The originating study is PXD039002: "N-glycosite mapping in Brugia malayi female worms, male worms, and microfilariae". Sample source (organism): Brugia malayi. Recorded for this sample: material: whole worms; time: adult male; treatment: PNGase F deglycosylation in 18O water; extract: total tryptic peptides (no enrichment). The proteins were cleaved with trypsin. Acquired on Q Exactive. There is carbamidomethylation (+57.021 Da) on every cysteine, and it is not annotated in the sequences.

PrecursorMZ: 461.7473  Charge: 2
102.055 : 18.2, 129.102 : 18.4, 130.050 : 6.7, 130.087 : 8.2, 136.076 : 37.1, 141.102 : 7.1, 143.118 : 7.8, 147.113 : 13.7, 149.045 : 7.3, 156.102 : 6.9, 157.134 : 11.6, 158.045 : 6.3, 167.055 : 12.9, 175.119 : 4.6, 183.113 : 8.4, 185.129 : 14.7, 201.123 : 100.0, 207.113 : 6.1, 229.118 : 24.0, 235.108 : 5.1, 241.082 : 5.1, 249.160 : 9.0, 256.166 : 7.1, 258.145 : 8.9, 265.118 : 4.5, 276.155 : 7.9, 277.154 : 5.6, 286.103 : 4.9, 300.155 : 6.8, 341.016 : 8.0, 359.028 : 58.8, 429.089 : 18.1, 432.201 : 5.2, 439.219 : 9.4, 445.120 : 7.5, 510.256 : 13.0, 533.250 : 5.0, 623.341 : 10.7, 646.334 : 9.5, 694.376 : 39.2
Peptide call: DLALAYEK
Certainty: very strong, 99%
Other contenders: nothing close
Modifications: none
Elemental formula: C42H67N9O14
Theoretical neutral mass: 921.4807 Da
Matched intensity: 63%
Bonds covered: 6 of 7
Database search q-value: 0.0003
Precursor neutral mass: 921.480 Da
Stretches of unproven order: D1-L2
Peak labels:
102.055 : 18.2 imm E, 129.102 : 18.4 y1-H2O, 130.050 : 6.7 ?, 130.087 : 8.2 y1-NH3, 136.076 : 37.1 imm Y, 141.102 : 7.1 ?, 143.118 : 7.8 ?, 147.113 : 13.7 y1, 149.045 : 7.3 ?, 156.102 : 6.9 ?, 157.134 : 11.6 int. LA-CO, 158.045 : 6.3 ?, 167.055 : 12.9 ?, 175.119 : 4.6 ?, 183.113 : 8.4 ?, 185.129 : 14.7 int. LA, 201.123 : 100.0 a2, 207.113 : 6.1 int. AY-CO, 229.118 : 24.0 b2, 235.108 : 5.1 int. AY, 241.082 : 5.1 ?, 249.160 : 9.0 ?, 256.166 : 7.1 int. ALA, 258.145 : 8.9 y2-H2O, 265.118 : 4.5 ?, 276.155 : 7.9 y2, 277.154 : 5.6 ?, 286.103 : 4.9 ?, 300.155 : 6.8 b3, 341.016 : 8.0 ?, 359.028 : 58.8 ?, 429.089 : 18.1 ?, 432.201 : 5.2 ?, 439.219 : 9.4 y3, 445.120 : 7.5 ?, 510.256 : 13.0 y4, 533.250 : 5.0 ?, 623.341 : 10.7 y5, 646.334 : 9.5 ?, 694.376 : 39.2 y6